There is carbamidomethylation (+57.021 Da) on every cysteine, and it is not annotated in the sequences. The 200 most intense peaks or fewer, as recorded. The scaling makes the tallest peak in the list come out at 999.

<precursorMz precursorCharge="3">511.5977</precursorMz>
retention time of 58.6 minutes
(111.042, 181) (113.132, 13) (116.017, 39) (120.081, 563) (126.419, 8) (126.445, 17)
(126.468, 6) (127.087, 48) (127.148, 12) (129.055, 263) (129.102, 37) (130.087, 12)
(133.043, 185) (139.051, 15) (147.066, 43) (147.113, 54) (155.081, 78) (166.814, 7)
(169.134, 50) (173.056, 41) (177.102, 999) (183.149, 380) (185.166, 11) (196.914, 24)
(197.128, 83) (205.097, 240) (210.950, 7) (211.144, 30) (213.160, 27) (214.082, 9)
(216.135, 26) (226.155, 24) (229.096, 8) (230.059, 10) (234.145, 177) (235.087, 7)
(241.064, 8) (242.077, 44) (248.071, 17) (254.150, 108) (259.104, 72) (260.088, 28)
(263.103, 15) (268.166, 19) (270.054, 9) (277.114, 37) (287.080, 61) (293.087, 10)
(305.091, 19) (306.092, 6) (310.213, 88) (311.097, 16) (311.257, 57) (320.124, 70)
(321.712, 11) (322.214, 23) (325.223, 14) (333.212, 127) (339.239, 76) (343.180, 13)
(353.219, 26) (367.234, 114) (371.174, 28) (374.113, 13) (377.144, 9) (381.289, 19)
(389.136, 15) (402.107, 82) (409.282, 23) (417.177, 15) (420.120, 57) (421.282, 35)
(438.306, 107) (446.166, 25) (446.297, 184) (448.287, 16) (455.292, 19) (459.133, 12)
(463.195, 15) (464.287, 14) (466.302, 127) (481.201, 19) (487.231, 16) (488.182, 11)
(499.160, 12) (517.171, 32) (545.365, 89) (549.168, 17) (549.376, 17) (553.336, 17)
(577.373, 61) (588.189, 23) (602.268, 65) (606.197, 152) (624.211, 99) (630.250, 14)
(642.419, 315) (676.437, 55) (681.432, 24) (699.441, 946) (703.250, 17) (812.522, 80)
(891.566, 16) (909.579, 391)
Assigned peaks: 147.113: y1, 234.145: y2, 333.212: y3, 446.297: y4, 545.365: y5, 642.419: y6, 321.712: y6++, 699.441: y7, 812.522: y8, 909.579: y9, 455.292: y9++, 205.097: b2, 320.124: b3, 377.144: b4, 624.211: b6, 129.102: y1-H2O, 130.087: y1-NH3, 216.135: y2-H2O, 681.432: y7-H2O, 891.566: y9-H2O, 446.166: b5-H2O, 606.197: b6-H2O, 703.250: b7-H2O, 177.102: a2, 127.087: int GP-CO, 155.081: int GP, 169.134: int PV-CO, 173.056: int DG, 183.149: int PI-CO, 185.166: int VL-CO, 197.128: int PV, 211.144: int PI, 213.160: int VL, 230.059: int SC-H2O, 242.077: int DGS-H2O, 248.071: int SC, 254.150: int GPV, 260.088: int DGS, 263.103: int FD, 268.166: int PIG, 287.080: int GSC-H2O, 305.091: int GSC, 310.213: int PVL, 367.234: int IGPV, 371.174: int CPI, 409.282: int PVLV, 420.120: int DGSC, 464.287: int PIGPV, 577.373: int PIGPVL, 120.081: imm. F, 133.043: imm. C(cam), 306.092: int GSC 13C
Match: GFDGSCPIGPVLVSK [0.99]
Mods: only the fixed ones; Elemental formula: C68H109N17O21S; Precursor mass error: +0.5 ppm; Intensity explained: 78%; Cleavages seen: 12 of 14; Measured neutral mass: 1531.771 Da

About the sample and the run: The sample is from Sordaria macrospora. The sample: strain: R19027 (wild type); genotype: wild type; genome: PRJNA391581; material: mycelium; time: 7 days; medium: BMM liquid medium; method: trypsin digestion, pH 8. Protein cleavage by trypsin.